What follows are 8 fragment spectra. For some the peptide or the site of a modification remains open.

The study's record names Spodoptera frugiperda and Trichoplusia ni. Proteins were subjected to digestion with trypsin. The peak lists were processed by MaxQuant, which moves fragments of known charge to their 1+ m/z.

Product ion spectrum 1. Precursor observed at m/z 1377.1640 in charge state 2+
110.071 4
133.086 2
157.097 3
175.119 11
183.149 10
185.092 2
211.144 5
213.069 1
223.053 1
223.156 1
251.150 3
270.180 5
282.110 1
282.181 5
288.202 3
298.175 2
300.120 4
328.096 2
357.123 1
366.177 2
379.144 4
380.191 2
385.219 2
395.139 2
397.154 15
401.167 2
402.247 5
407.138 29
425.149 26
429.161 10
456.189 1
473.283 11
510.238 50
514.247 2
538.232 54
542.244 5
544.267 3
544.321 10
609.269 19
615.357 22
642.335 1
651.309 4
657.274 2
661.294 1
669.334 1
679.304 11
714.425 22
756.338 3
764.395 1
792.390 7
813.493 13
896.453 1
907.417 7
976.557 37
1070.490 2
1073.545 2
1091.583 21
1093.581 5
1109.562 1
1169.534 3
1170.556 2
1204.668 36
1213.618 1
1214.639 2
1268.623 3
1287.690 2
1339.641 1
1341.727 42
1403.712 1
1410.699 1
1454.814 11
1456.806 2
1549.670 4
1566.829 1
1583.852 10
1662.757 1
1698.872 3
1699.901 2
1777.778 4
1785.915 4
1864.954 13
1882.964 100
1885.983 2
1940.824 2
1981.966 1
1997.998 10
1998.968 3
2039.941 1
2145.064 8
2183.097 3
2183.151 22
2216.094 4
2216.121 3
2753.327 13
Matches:
* C[Pyro-carbamidomethyl]PSPLAFDPSDELHLDYVVAAANLR, probability 0.70
Neutral mass: 2752.313 Da
Fragment assignments: 1882.96 -> y17, 538.23 -> b5, 510.24 -> a5, 1341.73 -> y12, 976.56 -> y9, 1204.67 -> y11, 407.14 -> b4-H2O, 425.15 -> b4, 714.43 -> y7, 615.36 -> y6, 1091.58 -> y10, 609.27 -> b6, 397.15 -> a4, 813.49 -> y8, 1864.95 -> y17-H2O, 2753.33 -> precursor, 1454.81 -> y13, 175.12 -> y1, 679.30 -> PSDELH internal, 473.28 -> y4, 429.16 -> PSDE internal, 1583.85 -> y14, 183.15 -> PL-CO internal, 544.32 -> y5, 1998.00 -> y18, 2145.06 -> y19, 270.18 -> VVA internal, 542.24 -> PSDEL internal, 282.18 -> PLA internal, 402.25 -> y3, 211.14 -> PL internal, 1777.78 -> b16, 300.12 -> DPS internal, 110.07 -> imm(H), 2216.09 -> y20, 1785.92 -> y16, 1549.67 -> b14, 157.10 -> PS-CO internal, 288.20 -> y2, 251.15 -> LH internal, 1698.87 -> y15, 756.34 -> b7, 328.10 -> b3, 298.18 -> SPL internal, 385.22 -> y3-NH3, 185.09 -> PS internal, 380.19 -> ELH internal, 1940.82 -> b17, 366.18 -> HLD internal, 223.16 -> LH-CO internal, 223.05 -> b2-H2O, 213.07 -> a2, 1213.62 -> y22++, 1662.76 -> b15, 282.11 -> DPS-H2O internal, 1566.83 -> y14-NH3

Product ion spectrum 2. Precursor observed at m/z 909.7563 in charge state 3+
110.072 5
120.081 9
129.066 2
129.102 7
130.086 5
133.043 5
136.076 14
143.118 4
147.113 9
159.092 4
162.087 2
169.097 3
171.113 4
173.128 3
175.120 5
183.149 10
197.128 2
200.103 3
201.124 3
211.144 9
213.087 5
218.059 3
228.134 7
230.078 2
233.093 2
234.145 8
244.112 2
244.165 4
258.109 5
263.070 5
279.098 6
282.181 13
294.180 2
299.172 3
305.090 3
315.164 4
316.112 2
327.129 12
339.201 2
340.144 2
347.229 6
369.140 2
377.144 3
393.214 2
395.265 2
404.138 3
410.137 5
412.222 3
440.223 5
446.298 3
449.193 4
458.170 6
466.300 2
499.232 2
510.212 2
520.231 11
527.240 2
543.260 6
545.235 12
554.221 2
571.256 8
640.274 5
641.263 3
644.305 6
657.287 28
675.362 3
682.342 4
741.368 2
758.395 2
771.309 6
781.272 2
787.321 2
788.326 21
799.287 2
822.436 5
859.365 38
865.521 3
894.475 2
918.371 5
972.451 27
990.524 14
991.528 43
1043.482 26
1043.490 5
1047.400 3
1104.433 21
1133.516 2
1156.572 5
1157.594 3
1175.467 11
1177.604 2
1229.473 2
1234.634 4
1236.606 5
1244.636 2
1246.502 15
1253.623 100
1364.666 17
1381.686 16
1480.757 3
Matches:
* MPDNLSMEEGAAVQPLAIAMHAC[Carbamidomethyl]NR at M+1, probability 0.98
Calculated mass: 2725.2444 Da | Share of listed intensity explained: 64% | Neutral mass: 2726.247 Da (M+1 peak)
Fragment assignments: 1253.62 -> y11, 859.37 -> y7, 657.29 -> y5, 972.45 -> y8, 1104.43 -> b10, 788.33 -> y6, 1364.67 -> y12-NH3, 1381.69 -> y12, 1246.50 -> b12, 282.18 -> PLA internal, 327.13 -> PDN internal, 520.23 -> y4, 1175.47 -> b11, 183.15 -> PL-CO internal, 211.14 -> PL internal, 571.26 -> b5, 228.13 -> NL internal, 771.31 -> b7-H2O, 543.26 -> a5, 458.17 -> b4, 1043.49 -> y9, 175.12 -> y1, 918.37 -> b8, 1156.57 -> y10, 133.04 -> imm(C(cam)), 110.07 -> imm(H), 640.27 -> b6-H2O, 258.11 -> EGA internal, 213.09 -> PD internal, 1236.61 -> y11-NH3, 449.19 -> y3, 315.16 -> NLS internal, 171.11 -> AV internal, 143.12 -> AV-CO internal, 173.13 -> LS-CO internal, 1480.76 -> y13, 201.12 -> LS internal, 299.17 -> AVQ internal, 200.10 -> GAA internal, 1047.40 -> b9, 641.26 -> b6-NH3, 230.08 -> DN internal, 339.20 -> QPL internal, 340.14 -> AMH internal, 1229.47 -> b12-NH3, 554.22 -> b5-NH3, 466.30 -> PLAIA internal, 395.27 -> PLAI internal, 316.11 -> EEG internal, 129.07 -> GA internal

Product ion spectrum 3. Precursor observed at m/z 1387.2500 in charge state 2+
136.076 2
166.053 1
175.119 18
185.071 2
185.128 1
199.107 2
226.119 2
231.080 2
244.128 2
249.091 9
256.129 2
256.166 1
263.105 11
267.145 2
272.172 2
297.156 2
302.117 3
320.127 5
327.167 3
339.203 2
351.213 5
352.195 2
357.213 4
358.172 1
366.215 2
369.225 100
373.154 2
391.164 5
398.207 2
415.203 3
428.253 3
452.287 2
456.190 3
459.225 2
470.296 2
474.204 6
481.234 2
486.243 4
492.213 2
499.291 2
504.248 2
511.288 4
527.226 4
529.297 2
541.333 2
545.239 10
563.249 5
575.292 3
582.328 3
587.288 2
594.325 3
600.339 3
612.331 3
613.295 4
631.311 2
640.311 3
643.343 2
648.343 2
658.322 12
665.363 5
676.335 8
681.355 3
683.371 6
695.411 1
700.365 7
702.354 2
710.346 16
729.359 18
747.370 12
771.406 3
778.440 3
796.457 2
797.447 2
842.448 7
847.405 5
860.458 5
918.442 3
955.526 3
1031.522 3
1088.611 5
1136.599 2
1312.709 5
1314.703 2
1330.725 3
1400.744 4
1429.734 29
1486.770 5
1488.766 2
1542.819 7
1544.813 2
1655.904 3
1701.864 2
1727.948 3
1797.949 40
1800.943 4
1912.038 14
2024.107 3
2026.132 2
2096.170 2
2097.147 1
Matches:
* M[Oxidation]TAATALAILPTLSSPALLAHPEDPPR at M+3, probability 0.99
Calculated mass: 2769.4735 Da | Share of listed intensity explained: 65% | Neutral mass: 2772.485 Da (M+3 peak)
Fragment assignments: 369.23 -> y3, 1797.95 -> y17, 175.12 -> y1, 729.36 -> b8-H2O, 710.35 -> y6, 747.37 -> b8, 658.32 -> b7-H2O, 545.24 -> b6-H2O, 249.09 -> b2, 676.34 -> b7, 700.37 -> y13++, 842.45 -> b9-H2O, 683.37 -> b8-CH4SO, 474.20 -> b5-H2O, 1486.77 -> y14, 320.13 -> b3, 391.16 -> b4, 860.46 -> b9, 563.25 -> b6, 1312.71 -> y12, 847.41 -> y7, 351.21 -> y3-H2O, 613.30 -> y5, 357.21 -> ATAL internal, 1031.52 -> y9, 327.17 -> b4-CH4SO, 918.44 -> y8, 2024.11 -> y19, 302.12 -> b3-H2O, 612.33 -> b7-CH4SO, 955.53 -> b10-H2O, 226.12 -> TAA-H2O internal, 231.08 -> b2-H2O, 796.46 -> b9-CH4SO, 199.11 -> PT internal, 648.34 -> a7, 352.20 -> y3-NH3, 272.17 -> y2, 373.15 -> b4-H2O, 492.21 -> b5, 244.13 -> TAA internal, 256.13 -> b3-CH4SO, 256.17 -> ALA internal, 185.13 -> AL internal

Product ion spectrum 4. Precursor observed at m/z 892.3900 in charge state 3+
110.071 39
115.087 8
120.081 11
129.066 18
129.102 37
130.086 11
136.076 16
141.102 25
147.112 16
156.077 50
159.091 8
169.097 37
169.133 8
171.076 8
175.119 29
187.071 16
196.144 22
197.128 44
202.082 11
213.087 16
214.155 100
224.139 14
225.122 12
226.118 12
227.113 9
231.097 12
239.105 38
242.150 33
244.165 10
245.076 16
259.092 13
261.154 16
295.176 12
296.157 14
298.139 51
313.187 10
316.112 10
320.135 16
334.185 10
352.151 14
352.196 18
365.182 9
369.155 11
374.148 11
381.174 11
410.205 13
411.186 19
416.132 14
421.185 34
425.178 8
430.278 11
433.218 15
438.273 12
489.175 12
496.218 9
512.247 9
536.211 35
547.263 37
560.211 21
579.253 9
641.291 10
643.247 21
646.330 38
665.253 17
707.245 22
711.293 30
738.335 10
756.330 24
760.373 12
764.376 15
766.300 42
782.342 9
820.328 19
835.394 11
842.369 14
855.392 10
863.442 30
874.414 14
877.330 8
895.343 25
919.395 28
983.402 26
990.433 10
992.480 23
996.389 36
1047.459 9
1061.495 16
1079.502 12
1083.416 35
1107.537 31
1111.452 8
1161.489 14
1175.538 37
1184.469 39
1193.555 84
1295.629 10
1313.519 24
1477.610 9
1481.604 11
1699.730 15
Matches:
* LTHPEWVESNPAETSTETEDC[Carbamidomethyl]NK at M+1, probability 0.99
Calculated mass: 2673.1501 Da | Share of listed intensity explained: 39% | Neutral mass: 2674.148 Da (M+1 peak)
Fragment assignments: 1193.56 -> b10, 298.14 -> PAE internal, 197.13 -> b2-H2O, 766.30 -> y6, 110.07 -> imm(H), 1184.47 -> y10, 129.10 -> y1-H2O, 1175.54 -> b10-H2O, 996.39 -> y8, 536.21 -> y4, 1083.42 -> y9, 421.19 -> y3, 863.44 -> b7, 895.34 -> y7, 1313.52 -> y11, 992.48 -> b8, 352.20 -> b3, 665.25 -> y5, 261.15 -> y2, 147.11 -> y1, 1061.50 -> b9-H2O, 764.38 -> b6, 1079.50 -> b9, 1481.60 -> y13, 130.09 -> y1-NH3, 641.29 -> PEWVE internal, 334.19 -> b3-H2O, 512.25 -> PEWV internal, 877.33 -> y7-H2O, 159.09 -> imm(W)

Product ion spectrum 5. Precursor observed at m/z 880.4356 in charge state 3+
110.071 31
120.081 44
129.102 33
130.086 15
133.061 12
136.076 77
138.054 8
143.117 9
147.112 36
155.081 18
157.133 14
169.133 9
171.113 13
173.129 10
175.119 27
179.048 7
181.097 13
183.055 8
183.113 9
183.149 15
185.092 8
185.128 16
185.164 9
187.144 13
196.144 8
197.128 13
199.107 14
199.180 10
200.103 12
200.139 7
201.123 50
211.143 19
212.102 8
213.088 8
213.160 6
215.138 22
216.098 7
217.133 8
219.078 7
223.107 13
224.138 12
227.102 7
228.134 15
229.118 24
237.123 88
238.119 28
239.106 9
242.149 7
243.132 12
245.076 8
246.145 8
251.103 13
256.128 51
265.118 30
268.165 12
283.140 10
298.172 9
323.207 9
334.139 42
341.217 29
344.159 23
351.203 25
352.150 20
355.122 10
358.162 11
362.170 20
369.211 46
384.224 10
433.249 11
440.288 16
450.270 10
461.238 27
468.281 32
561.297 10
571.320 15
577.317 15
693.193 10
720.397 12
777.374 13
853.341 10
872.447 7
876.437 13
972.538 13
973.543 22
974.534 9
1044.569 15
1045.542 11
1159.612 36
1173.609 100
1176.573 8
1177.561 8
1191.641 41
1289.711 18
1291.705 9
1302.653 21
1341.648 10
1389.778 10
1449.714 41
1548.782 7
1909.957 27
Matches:
* TYSYTLPTYVFEPSLVTDEERK at M+1, probability 0.99
Calculated mass: 2637.2850 Da | Share of listed intensity explained: 37% | Neutral mass: 2638.285 Da (M+1 peak)
Fragment assignments: 1173.61 -> y10, 237.12 -> a2, 136.08 -> imm(Y), 120.08 -> imm(F), 334.14 -> b3-H2O, 1449.71 -> y12, 147.11 -> y1, 129.10 -> y1-H2O, 265.12 -> b2, 461.24 -> PTYV internal, 1909.96 -> y16, 344.16 -> PTY-H2O internal, 1302.65 -> y11, 362.17 -> PTY internal, 352.15 -> b3, 130.09 -> y1-NH3, 777.37 -> y6, 876.44 -> y7, 561.30 -> y4, 1548.78 -> y13

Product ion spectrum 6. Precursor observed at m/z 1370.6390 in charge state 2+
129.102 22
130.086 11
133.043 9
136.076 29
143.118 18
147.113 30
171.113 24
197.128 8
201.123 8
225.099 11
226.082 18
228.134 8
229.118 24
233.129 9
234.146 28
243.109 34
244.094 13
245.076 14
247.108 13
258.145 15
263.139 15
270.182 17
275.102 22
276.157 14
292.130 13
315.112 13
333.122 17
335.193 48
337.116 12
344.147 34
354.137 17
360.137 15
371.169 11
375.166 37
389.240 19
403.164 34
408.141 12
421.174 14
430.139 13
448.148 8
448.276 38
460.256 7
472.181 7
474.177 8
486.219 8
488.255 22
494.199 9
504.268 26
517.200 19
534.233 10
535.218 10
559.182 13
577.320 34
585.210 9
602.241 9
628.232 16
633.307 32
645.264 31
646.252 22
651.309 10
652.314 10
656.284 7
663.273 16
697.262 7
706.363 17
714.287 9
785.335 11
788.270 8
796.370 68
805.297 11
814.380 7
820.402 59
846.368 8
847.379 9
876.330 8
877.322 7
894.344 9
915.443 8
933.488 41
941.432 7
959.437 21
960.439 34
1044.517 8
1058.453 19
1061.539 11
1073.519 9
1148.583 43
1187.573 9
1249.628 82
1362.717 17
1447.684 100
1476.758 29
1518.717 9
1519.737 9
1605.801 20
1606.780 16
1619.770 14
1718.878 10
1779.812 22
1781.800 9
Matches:
* GIVEDC[Carbamidomethyl]TAIC[Carbamidomethyl]TAPYN[Deamidated]LYYEDLEK at M+2, probability 0.90
Calculated mass: 2737.2139 Da | Share of listed intensity explained: 34% | Neutral mass: 2739.263 Da (M+2 peak)
Fragment assignments: 1447.68 -> y11, 796.37 -> y6, 960.44 -> b9 M+1, 344.15 -> VED internal, 633.31 -> y5, 147.11 -> y1, 136.08 -> imm(Y), 504.27 -> y4, 171.11 -> b2, 1779.81 -> b16, 129.10 -> y1-H2O, 959.44 -> b9, 389.24 -> y3, 143.12 -> a2, 333.12 -> C[Carbamidomethyl]TA internal, 270.18 -> b3, 258.15 -> y2-H2O, 1619.77 -> y13, 276.16 -> y2, 315.11 -> C[Carbamidomethyl]TA-H2O internal, 408.14 -> YED internal, 130.09 -> y1-NH3, 847.38 -> b8 M+1, 133.04 -> imm(C(cam)), 1518.72 -> y12, 846.37 -> b8, 448.15 -> DC[Carbamidomethyl]TA internal, 941.43 -> b9-H2O

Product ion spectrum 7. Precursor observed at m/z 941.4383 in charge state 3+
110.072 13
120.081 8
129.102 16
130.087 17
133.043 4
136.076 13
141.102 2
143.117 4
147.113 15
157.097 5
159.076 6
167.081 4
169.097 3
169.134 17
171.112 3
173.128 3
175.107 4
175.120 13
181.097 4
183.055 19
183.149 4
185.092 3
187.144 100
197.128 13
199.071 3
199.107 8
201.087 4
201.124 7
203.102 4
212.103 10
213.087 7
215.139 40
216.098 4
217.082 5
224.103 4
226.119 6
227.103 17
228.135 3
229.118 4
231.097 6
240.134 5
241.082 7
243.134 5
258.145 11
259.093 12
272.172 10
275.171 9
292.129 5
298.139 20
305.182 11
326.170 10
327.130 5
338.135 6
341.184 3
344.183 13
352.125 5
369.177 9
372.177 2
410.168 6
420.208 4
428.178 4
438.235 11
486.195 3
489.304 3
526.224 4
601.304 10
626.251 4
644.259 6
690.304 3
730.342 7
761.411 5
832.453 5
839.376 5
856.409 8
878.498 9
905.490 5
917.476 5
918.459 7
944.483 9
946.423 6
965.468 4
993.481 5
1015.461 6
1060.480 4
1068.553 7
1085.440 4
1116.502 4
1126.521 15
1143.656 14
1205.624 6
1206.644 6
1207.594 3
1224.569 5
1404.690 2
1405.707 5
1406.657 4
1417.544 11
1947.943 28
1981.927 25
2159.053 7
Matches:
* EGTGTDTPNPGC[Carbamidomethyl]Q[Deamidated]VTVHYTGTLLDGTK at M+2, probability 0.70
* EGTGTDTPN[Deamidated]PGC[Carbamidomethyl]QVTVHYTGTLLDGTK at M+2, probability 0.20
Neutral mass: 2821.293 Da (M+2 peak)
Fragment assignments, assuming the first: 1947.94 -> y18, 130.09 -> y1-NH3, 129.10 -> y1-H2O, 147.11 -> y1, 110.07 -> imm(H), 136.08 -> imm(Y), 305.18 -> y3, 258.15 -> y5-H2O++, 2159.05 -> y20, 1068.55 -> y10, 1205.62 -> y11, 159.08 -> a2, 644.26 -> b7-H2O, 327.13 -> b4-H2O, 905.49 -> y9, 420.21 -> y4, 133.04 -> imm(C(cam)), 428.18 -> b5-H2O, 965.47 -> y18-H2O++

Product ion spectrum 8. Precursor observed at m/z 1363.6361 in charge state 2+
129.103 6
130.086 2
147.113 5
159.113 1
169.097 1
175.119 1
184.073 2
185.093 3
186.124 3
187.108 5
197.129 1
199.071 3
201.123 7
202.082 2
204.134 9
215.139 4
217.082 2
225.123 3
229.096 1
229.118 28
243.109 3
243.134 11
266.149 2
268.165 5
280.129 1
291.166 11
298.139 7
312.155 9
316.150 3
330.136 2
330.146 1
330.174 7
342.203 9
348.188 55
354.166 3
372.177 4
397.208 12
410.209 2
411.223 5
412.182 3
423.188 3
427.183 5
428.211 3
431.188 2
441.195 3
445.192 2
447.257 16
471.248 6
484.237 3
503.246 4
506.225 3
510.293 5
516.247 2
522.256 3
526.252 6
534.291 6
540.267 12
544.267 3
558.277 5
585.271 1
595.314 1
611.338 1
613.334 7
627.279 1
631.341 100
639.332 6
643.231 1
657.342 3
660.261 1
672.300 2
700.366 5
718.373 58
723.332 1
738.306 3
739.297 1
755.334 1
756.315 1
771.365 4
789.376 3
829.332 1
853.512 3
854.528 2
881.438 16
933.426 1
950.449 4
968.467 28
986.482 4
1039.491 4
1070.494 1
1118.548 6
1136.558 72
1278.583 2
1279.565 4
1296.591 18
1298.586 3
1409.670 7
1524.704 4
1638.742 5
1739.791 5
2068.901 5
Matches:
* VEIESVSNQTNDLC[Carbamidomethyl]PASYSPSVGSGK at M+1, probability 0.99
Calculated mass: 2724.2549 Da | Share of listed intensity explained: 83% | Neutral mass: 2725.258 Da (M+1 peak)
Fragment assignments: 631.34 -> y7, 1136.56 -> y12, 718.37 -> y8, 348.19 -> y4, 968.47 -> y10, 229.12 -> b2, 1296.59 -> y13, 881.44 -> y9, 447.26 -> y5, 540.27 -> b5-H2O, 291.17 -> y3, 243.13 -> EI internal, 204.13 -> y2, 342.20 -> b3, 298.14 -> ESV-H2O internal, 1409.67 -> y14, 201.12 -> a2, 613.33 -> y7-H2O, 330.17 -> y4-H2O, 534.29 -> y6, 1118.55 -> y12-H2O, 639.33 -> b6-H2O, 129.10 -> y1-H2O, 471.25 -> b4, 558.28 -> b5, 187.11 -> y2-NH3, 147.11 -> y1, 1638.74 -> y16, 700.37 -> y8-H2O, 1739.79 -> y17, 986.48 -> b9, 215.14 -> EI-CO internal, 1524.70 -> y15, 372.18 -> EIE internal, 950.45 -> y10-H2O, 1279.57 -> y13-NH3, 506.23 -> PASYS internal, 1298.59 -> b12-H2O, 354.17 -> EIE-H2O internal, 225.12 -> EI-H2O internal, 657.34 -> b6, 316.15 -> ESV internal, 186.12 -> y2-H2O, 185.09 -> SP internal, 243.11 -> NQ internal, 199.07 -> ES-H2O internal, 428.21 -> PSVGS internal, 217.08 -> ES internal, 130.09 -> y1-NH3, 1278.58 -> y13-H2O, 431.19 -> SNQT internal, 184.07 -> SN-H2O internal, 202.08 -> SN internal, 169.10 -> PA internal, 1070.49 -> b10-NH3